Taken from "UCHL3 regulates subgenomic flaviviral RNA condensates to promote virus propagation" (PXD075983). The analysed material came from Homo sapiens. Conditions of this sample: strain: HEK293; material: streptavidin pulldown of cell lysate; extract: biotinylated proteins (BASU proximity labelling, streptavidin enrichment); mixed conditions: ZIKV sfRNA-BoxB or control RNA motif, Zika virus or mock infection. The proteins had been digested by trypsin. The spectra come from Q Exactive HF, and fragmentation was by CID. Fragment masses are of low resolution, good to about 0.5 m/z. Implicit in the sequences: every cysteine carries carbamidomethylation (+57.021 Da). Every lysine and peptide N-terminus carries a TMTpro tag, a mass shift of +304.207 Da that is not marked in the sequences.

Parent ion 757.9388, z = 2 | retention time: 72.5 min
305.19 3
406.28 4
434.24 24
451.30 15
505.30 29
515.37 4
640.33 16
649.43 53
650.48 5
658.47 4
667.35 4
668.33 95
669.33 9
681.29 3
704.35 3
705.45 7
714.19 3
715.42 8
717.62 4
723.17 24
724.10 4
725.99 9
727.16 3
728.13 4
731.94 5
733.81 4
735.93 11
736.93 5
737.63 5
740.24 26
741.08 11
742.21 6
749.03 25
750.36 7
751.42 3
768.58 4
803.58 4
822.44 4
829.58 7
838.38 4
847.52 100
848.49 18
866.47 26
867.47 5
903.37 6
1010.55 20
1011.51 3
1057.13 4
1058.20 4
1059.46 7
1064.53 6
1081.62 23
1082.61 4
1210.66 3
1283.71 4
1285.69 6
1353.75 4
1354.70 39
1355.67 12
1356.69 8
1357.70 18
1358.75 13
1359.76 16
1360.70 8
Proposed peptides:
1. EAYPTPTK, 99%
Mods: only the fixed ones; Formula: C57[13C]14H113N11[15N]4O20; Monoisotopic mass: 1513.8637 Da; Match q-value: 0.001; Neutral mass: 1513.863 Da
Assignments: 847.52: y5 | 668.33: b3 | 649.43: y3 | 505.30: b2 | 866.47: b5 | 749.03: precursor-H2O²⁺ | 434.24: b1 | 1081.62: y7 | 1010.55: y6 | 640.33: a3 | 451.30: y1 | 669.33: b3+i | 829.58: y5-H2O | 1064.53: b7 | 867.47: b5+i | 1082.61: y7+i | 406.28: a1 | 1011.51: y6+i